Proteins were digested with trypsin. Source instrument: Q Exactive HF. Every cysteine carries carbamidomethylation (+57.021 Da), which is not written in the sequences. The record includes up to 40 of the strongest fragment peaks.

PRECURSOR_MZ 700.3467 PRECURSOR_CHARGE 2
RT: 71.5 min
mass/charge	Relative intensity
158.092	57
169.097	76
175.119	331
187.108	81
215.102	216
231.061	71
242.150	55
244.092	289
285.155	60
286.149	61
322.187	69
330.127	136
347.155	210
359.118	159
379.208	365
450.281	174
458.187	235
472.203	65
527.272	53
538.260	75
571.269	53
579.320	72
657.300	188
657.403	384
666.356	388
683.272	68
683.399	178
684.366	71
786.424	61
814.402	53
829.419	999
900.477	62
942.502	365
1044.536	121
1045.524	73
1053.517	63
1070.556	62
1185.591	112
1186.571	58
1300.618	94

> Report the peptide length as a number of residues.
Length: 11 residues.

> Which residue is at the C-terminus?
K (lysine).

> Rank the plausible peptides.
VDDQIYSEFRK
Confidence: 99%

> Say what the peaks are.
829.419 (y6), 666.356 (y5), 942.502 (y7), 244.092 (int(DQ)), 458.187 (b4), 215.102 (b2), 450.281 (y3), 359.118 (int(DDQ)), 330.127 (b3), 1185.591 (y9), 1300.618 (y10), 187.108 (a2), 579.320 (y4), 231.061 (int(DD)), 472.203 (int(DDQI)), 1070.556 (y8), 242.150 (int(QI)), 571.269 (b5), 527.272 (y8-NH3²⁺)

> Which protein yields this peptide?
Protein PBDC1 (PBDC1, Q9BVG4), residues 67 to 77.

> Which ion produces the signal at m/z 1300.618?
At m/z 1300.618: y10, corresponding to the last 10 residues (DDQIYSEFRK), charge 1+.

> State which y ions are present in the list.
y3, y4, y5, y6, y7, y8, y9 and y10.

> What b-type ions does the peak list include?
b2, b3, b4 and b5.